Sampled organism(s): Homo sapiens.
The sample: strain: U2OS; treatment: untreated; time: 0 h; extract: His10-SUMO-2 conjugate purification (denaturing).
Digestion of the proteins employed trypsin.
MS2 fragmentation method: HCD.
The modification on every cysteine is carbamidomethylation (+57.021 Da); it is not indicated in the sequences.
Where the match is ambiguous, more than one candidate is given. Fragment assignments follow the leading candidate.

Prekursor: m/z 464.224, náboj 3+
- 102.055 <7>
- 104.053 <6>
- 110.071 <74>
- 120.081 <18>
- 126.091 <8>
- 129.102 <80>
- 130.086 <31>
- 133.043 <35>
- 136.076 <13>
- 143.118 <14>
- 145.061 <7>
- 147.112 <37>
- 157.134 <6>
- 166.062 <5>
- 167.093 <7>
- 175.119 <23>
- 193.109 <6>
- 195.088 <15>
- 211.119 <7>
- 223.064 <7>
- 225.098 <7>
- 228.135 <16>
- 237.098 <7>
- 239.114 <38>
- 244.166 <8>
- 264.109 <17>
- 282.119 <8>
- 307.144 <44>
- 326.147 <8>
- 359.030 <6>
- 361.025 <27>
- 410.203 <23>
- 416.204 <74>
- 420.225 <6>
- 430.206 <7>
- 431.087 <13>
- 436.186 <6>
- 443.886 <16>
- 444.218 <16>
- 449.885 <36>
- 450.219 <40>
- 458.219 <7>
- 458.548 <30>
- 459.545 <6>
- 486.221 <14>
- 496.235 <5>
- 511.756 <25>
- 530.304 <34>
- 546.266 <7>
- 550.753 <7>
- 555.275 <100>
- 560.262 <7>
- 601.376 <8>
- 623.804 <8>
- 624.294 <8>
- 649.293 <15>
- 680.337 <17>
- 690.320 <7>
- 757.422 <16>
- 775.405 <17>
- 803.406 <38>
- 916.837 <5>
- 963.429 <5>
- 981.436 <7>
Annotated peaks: 147.11 y1, 307.14 y2, 420.23 y3, 680.34 y5, 511.76 y8++, 555.28 y9++, 623.80 y10++, 416.20 y10+++, 145.06 b1, 282.12 b2, 486.22 b8++, 129.10 y1-H2O, 130.09 y1-NH3, 546.27 y9-H2O++, 264.11 b2-H2O, 458.22 precursor-H2O+++, 458.55 precursor-NH3+++, 430.21 int. SGER, 530.30 int. RPYI, 102.06 imm E, 110.07 imm H, 133.04 imm C(cam), 136.08 imm Y
Best candidate: [+43.0058]-THSGERPYICK (0.99)
Mods: carbamylation on the N-terminus; Molecular formula: C58H91N19O19S; Theoretical neutral mass: 1389.6459 Da; Share of listed intensity explained: 56%; Protein: Ras-responsive element-binding protein 1 (RREB1, Q92766); Residues: 692-702; Protein's organism: Homo sapiens; Observed mass: 1389.650 Da